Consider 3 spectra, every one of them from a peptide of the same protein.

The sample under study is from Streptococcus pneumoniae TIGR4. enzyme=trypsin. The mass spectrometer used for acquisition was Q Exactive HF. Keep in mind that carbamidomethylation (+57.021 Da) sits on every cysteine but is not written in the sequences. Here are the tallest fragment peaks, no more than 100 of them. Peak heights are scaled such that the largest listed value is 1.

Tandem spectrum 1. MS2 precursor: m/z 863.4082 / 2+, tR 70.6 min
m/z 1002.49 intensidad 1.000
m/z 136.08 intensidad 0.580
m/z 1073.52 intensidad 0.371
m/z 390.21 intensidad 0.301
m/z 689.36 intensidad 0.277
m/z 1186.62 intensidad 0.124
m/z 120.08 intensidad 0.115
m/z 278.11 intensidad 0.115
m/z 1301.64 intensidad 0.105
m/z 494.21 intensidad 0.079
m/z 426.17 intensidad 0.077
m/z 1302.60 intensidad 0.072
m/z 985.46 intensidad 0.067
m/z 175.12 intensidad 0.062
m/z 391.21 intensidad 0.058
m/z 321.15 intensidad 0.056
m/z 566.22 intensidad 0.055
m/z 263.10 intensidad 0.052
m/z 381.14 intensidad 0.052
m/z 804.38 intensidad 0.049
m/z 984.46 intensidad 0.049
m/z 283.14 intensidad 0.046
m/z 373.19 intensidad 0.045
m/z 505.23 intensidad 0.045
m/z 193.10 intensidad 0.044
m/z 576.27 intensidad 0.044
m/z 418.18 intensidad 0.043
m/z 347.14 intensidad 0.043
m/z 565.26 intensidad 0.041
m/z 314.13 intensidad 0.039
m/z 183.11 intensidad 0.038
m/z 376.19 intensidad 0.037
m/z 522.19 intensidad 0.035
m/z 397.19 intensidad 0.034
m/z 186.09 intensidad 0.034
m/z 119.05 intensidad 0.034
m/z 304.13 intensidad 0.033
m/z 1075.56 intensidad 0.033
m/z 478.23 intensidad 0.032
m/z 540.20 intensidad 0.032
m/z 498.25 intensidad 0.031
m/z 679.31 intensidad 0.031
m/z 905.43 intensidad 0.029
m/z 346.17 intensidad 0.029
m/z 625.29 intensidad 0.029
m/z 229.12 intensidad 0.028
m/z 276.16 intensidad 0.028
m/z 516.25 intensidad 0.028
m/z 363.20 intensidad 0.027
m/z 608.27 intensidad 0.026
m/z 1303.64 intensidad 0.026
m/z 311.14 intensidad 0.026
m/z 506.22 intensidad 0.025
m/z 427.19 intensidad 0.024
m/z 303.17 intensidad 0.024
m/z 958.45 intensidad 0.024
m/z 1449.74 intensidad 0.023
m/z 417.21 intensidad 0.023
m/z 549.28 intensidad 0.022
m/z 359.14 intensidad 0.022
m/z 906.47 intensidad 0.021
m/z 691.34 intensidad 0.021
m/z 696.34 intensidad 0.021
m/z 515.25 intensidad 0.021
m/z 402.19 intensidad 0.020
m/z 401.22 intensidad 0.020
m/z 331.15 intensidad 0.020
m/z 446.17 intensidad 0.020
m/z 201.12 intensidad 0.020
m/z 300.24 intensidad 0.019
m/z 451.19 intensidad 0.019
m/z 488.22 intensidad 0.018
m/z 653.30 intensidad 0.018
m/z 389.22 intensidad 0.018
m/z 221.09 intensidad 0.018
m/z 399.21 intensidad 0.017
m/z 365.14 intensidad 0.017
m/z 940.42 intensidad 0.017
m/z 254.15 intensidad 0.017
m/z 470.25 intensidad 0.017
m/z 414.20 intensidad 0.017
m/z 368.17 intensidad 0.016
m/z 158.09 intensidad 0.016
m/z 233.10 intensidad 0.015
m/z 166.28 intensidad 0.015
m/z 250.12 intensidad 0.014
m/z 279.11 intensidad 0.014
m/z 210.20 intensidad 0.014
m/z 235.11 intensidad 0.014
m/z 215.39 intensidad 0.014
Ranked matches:
- GGYFDLAPTDLADNTR - confident, 99%
Fragment assignments:
| m/z | ion |
|---|---|
| 175.12 | y1 |
| 276.16 | y2 |
| 390.21 | y3 |
| 505.23 | y4 |
| 576.27 | y5 |
| 689.36 | y6 |
| 804.38 | y7 |
| 905.43 | y8 |
| 1002.49 | y9 |
| 1073.52 | y10 |
| 1186.62 | y11 |
| 1301.64 | y12 |
| 278.11 | b3 |
| 540.20 | b5 |
| 653.30 | b6 |
| 158.09 | y1-NH3 |
| 373.19 | y3-NH3 |
| 984.46 | y9-H2O |
| 985.46 | y9-NH3 |
| 522.19 | b5-H2O |
| 250.12 | a3 |
| 193.10 | internal GY-CO |
| 221.09 | internal GY |
| 229.12 | internal DL |
| 235.11 | internal FD-CO |
| 263.10 | internal FD |
| 283.14 | internal YF-CO |
| 311.14 | internal YF |
| 314.13 | internal PTD |
| 376.19 | internal FDL |
| 498.25 | internal PTDLA |
| 120.08 | Imm-F |
| 136.08 | Imm-Y |

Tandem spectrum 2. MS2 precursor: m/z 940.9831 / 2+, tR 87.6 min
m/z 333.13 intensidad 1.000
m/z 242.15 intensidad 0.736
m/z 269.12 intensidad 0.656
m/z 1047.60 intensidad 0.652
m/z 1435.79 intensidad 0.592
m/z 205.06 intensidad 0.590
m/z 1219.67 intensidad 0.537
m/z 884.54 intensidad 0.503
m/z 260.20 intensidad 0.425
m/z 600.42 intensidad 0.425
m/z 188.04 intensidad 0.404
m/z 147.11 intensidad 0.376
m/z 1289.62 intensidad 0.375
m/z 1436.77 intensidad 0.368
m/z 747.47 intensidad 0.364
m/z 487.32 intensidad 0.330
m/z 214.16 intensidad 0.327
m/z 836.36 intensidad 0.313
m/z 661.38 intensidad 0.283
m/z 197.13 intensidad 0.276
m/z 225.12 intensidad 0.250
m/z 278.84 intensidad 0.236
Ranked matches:
- GM[+15.9949]QLSETAYHFLGGLIK - confident, 99%
Fragment assignments:
| m/z | ion |
|---|---|
| 147.11 | y1 |
| 260.20 | y2 |
| 487.32 | y5 |
| 600.42 | y6 |
| 747.47 | y7 |
| 884.54 | y8 |
| 1047.60 | y9 |
| 1219.67 | y11 |
| 205.06 | b2 |
| 333.13 | b3 |
| 242.15 | internal QL |

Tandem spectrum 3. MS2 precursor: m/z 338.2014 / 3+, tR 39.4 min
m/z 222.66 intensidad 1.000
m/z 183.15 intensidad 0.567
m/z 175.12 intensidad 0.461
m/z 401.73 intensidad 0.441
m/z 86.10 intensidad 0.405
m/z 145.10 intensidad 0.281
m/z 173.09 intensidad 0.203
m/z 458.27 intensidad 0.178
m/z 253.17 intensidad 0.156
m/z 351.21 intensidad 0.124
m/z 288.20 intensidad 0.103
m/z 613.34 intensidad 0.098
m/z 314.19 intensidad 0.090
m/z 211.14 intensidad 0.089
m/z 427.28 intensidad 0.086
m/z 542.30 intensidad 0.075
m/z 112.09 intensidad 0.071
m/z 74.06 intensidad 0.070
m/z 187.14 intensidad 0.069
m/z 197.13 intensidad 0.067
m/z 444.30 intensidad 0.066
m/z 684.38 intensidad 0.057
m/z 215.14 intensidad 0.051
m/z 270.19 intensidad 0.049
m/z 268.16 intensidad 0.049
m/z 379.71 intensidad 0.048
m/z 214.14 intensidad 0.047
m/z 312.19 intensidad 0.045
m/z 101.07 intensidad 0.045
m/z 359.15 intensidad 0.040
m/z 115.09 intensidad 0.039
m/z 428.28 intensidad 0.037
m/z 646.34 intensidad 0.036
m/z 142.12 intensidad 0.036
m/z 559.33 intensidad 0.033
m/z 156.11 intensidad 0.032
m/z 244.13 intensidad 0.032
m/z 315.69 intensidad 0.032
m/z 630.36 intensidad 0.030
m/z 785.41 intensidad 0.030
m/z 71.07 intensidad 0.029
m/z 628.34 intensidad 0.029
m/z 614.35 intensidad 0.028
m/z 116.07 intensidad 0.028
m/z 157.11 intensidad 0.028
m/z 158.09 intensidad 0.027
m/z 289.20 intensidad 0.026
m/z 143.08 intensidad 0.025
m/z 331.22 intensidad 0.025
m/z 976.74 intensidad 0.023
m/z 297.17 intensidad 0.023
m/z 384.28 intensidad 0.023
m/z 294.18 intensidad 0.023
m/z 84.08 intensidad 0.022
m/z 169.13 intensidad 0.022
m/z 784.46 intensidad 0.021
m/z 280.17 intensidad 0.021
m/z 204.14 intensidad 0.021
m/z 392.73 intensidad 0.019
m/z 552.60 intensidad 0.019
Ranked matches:
- PITAADIRR - confident, 99%
Fragment assignments:
| m/z | ion |
|---|---|
| 175.12 | y1 |
| 331.22 | y2 |
| 444.30 | y3 |
| 222.66 | y3++ |
| 559.33 | y4 |
| 280.17 | y4++ |
| 630.36 | y5 |
| 315.69 | y5++ |
| 351.21 | y6++ |
| 401.73 | y7++ |
| 458.27 | y8++ |
| 211.14 | b2 |
| 312.19 | b3 |
| 157.11 | y1-H2O |
| 158.09 | y1-NH3 |
| 314.19 | y2-NH3 |
| 427.28 | y3-NH3 |
| 214.14 | y3-NH3++ |
| 542.30 | y4-NH3 |
| 613.34 | y5-NH3 |
| 684.38 | y6-NH3 |
| 392.73 | y7-H2O++ |
| 294.18 | b3-H2O |
| 183.15 | a2 |
| 115.09 | internal AA-CO |
| 143.08 | internal AA |
| 145.10 | internal TA-CO |
| 173.09 | internal TA |
| 187.14 | internal IT-CO |
| 197.13 | internal IT-H2O |
| 215.14 | internal IT |
| 244.13 | internal TAA |
| 270.19 | internal IR |
| 359.15 | internal TAAD |
| 74.06 | Imm-T |
| 86.10 | Imm-L/I |
| 112.09 | Imm-R-NH3 |

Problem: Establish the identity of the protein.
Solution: Glutamine synthetase (glnA, A0A0H2UNQ5).

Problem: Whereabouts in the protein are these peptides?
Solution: PITAADIRR (2-10), GGYFDLAPTDLADNTR (155-170), GMQLSETAYHFLGGLIK (268-284).

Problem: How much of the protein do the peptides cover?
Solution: 42 of 448 residues, which is 9%.